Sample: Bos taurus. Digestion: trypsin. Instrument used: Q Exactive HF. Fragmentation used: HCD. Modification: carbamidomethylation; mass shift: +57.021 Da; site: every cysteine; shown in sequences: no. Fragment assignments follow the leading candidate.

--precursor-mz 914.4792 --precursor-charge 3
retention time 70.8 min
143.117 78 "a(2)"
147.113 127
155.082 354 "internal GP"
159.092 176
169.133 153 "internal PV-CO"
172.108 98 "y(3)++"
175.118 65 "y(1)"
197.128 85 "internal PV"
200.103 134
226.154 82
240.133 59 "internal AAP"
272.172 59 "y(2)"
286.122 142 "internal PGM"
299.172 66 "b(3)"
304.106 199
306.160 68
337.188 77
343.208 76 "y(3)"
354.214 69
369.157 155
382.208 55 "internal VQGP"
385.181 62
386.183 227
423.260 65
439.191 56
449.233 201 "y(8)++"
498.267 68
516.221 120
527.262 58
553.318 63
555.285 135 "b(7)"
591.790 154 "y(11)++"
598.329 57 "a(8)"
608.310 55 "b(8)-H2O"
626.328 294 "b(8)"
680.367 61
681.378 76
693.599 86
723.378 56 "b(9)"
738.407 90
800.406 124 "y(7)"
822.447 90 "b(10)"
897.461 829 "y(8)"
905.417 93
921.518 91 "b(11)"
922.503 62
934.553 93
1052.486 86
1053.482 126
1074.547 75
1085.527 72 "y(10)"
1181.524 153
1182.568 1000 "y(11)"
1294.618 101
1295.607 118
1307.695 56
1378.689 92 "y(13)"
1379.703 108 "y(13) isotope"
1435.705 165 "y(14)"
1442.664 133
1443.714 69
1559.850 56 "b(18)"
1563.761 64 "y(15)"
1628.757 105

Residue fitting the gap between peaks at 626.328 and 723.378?
The peaks are 97.050 apart, matching proline (P) with residue mass 97.053.

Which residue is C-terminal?
R = arginine.

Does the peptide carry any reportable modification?
No.

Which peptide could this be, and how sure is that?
{"AVQGGAAAPVVGTVQGPVPGMPPMTQAPR": "99%"}
Probably co-isolated: QAWFIENEEQEYIK [z=2] - y(1) 147.113, b(2) 200.103, b(3) 386.183, y(3) 423.260, y(8) 1052.486, y(9) 1181.524, y(10) 1294.618